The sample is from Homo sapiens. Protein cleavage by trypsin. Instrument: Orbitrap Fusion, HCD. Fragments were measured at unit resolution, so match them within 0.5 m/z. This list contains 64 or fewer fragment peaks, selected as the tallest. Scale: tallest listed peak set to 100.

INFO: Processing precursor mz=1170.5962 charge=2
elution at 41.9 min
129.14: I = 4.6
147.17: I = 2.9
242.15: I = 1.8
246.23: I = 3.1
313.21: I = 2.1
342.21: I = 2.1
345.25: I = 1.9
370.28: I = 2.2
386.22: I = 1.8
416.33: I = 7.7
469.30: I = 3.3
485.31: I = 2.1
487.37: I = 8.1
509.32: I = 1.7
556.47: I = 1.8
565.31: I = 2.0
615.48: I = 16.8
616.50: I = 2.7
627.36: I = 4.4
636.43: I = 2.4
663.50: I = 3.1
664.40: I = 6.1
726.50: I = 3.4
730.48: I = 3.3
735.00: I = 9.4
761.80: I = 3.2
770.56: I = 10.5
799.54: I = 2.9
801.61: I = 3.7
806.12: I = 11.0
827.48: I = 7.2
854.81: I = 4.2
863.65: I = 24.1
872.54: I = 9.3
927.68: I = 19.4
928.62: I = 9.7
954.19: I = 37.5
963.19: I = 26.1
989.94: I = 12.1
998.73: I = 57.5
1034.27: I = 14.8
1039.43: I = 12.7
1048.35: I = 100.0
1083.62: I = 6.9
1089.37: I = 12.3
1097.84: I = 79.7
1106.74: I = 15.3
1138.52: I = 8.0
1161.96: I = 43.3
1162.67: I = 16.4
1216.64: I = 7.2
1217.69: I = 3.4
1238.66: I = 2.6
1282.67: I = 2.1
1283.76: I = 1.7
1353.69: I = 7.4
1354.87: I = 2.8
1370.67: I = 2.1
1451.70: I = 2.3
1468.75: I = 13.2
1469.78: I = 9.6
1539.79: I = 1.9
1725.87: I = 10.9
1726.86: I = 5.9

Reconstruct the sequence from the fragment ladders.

At charge 2+, a precursor m/z of 1170.5962 gives a neutral mass of 2339.178 Da.

y series read C-terminus first; origin at water plus a proton (19.018):
y1 147.17: +128.15 = K/Q
y2 246.23: +99.06 = V
y3 345.25: +99.02 = V
y4 416.33: +71.08 = A
y5 487.37: +71.04 = A
y6 615.48: +128.11 = K/Q
y7 730.48: +115.00 = D
y8 801.61: +71.13 = A
y9 872.54: +70.93 = A
y ion 1238.66: +366.12 = a stretch of undetermined residues
What is left from the last y ion to MH+: 1101.53 = a stretch of undetermined residues

The b series goes from the N-terminus, and its starting value is a proton (1.007):
b ion 565.31: +564.30 = a stretch of undetermined residues
b ion 664.40: +99.09 = V
b ion 827.48: +163.08 = Y
b ion 1216.64: +389.16 = a stretch of undetermined residues
b ion 1353.69: +137.05 = H
b ion 1468.75: +115.06 = D
b ion 1539.79: +71.04 = A
b ion 1725.87: +186.08 = tentatively W, or A + D, or E + G, or S + V, order unknown

Between the cleavages of b 827.48 and y 1238.66, by the precursor mass: 275.05 = tentatively F + K/Q, or K/Q + M(+15.99), order unknown
Between the cleavages of b 1216.64 and y 1238.66, by the precursor mass: 114.11 = N

These steps get as far as [564.30]VY[275.05]NHDAAD(K/Q)AAVV(K/Q), leaving the gaps open.

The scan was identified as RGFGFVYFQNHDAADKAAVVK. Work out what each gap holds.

564.30 = RGFGF (calculated 564.281)
275.05 = FQ (calculated 275.127)
The peptide's calculated mass is 2339.181 Da.

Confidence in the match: 0.99
Assignments: 147.17 (y1), 246.23 (y2), 345.25 (y3), 416.33 (y4), 487.37 (y5), 615.48 (y6), 730.48 (y7), 801.61 (y8), 872.54 (y9), 1238.66 (y12), 565.31 (b5), 664.40 (b6), 827.48 (b7), 1216.64 (b10), 1353.69 (b11), 1468.75 (b12), 735.00 (b12^2+), 1539.79 (b13), 770.56 (b13^2+), 806.12 (b14^2+), 1725.87 (b15), 863.65 (b15^2+), 927.68 (b16^2+), 963.19 (b17^2+), 998.73 (b18^2+), 1048.35 (b19^2+), 1097.84 (b20^2+), 469.30 (y5-18), 485.31 (y10-18^2+), 1106.74 (y11-18), 1083.62 (y20-18^2+), 1451.70 (b12-17), 954.19 (b17-18^2+), 636.43 (a6), 799.54 (a7), 1161.96 (precursor-18^2+), 616.50 (y6 13C), 1217.69 (b10 13C), 1354.87 (b11 13C), 1469.78 (b12 13C), 1726.86 (b15 13C)